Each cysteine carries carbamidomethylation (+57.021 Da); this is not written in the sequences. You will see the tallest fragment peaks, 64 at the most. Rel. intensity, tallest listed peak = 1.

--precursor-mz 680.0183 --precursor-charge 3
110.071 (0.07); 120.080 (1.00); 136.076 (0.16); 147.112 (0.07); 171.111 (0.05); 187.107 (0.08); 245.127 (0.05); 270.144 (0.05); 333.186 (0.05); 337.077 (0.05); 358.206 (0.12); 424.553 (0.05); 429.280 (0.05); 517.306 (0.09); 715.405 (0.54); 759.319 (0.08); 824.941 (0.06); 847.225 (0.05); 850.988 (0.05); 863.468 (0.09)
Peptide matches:
  LGFAGNDAPSFVFPTAIASR, probability 60%
Measured neutral mass: 2037.033 Da
Labelled peaks: 333.186 y3, 517.306 y5, 715.405 y7, 358.206 y7²⁺, 171.111 b2, 245.127 int(FP), 270.144 int(PTA), 120.080 immonium F

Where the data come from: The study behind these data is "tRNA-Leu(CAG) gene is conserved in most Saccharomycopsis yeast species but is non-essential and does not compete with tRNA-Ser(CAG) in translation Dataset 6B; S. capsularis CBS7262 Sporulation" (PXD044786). The sample analysed here came from Saccharomycopsis capsularis. The protease used was trypsin. Mass spectrometer used: Q Exactive. Fragment peaks have been charge-reduced to 1+ wherever their charge could be determined.